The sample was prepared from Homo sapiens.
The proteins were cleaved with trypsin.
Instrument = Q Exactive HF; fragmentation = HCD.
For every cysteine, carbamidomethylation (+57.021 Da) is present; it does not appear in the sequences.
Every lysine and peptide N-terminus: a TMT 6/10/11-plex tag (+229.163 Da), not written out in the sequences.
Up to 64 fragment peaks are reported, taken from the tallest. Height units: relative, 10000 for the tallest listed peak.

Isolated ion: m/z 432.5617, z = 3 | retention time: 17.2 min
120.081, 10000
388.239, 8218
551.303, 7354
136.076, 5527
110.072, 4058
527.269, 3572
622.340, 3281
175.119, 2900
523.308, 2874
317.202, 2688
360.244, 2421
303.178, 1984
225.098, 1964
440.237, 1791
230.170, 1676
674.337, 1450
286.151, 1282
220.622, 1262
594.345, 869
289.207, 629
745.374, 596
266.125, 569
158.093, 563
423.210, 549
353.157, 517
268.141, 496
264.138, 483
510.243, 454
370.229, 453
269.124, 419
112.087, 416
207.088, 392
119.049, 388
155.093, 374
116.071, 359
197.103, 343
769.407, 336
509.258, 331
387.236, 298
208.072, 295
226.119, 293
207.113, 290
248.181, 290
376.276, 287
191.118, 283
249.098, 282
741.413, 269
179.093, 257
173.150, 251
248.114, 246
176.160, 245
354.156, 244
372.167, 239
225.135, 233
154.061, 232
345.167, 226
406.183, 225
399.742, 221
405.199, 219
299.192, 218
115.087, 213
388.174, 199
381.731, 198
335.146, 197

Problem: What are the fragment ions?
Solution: y1+ +R (175.12); y2+ +Q (303.18); y3+ +H (440.24); y3++ (220.62); y4+ +S (527.27); y4++ (264.14); y5+ +F (674.34); y6+ +A (745.37); b1+ +S (317.20); b2+ +A (388.24); b3+ +Y (551.30); b4+ +A (622.34); b5+ +F (769.41); y1-NH3+ (158.09); y2-NH3+ (286.15); y3-NH3+ (423.21); y4-H2O+ (509.26); y4-NH3+ (510.24); b2-H2O+ (370.23); a1+ (289.21); a2+ (360.24); a3+ (523.31); a4+ (594.35); a5+ (741.41); int(SH-CO) (197.10); int(SH-H2O) (207.09); int(SH) (225.10); int(HQ) (266.13); int(SHQ-H2O) (335.15); int(SHQ) (353.16); int(FSH-H2O) (354.16); int(FSH) (372.17); H immonium (110.07); R-NH3 immonium (112.09); F immonium (120.08); Y immonium (136.08); tag ion (230.17)

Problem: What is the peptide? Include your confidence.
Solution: SAYAFSHQR
ID confidence: confident

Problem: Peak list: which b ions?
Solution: b1, b2, b3, b4 and b5.

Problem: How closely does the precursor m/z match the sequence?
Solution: From the calculated m/z, 432.5613, an error of +0.9 ppm follows.

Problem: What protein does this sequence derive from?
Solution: Phospholipid-transporting ATPase IC (ATP8B1, O43520), residues 1207 to 1215.

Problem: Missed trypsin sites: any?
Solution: The peptide contains none.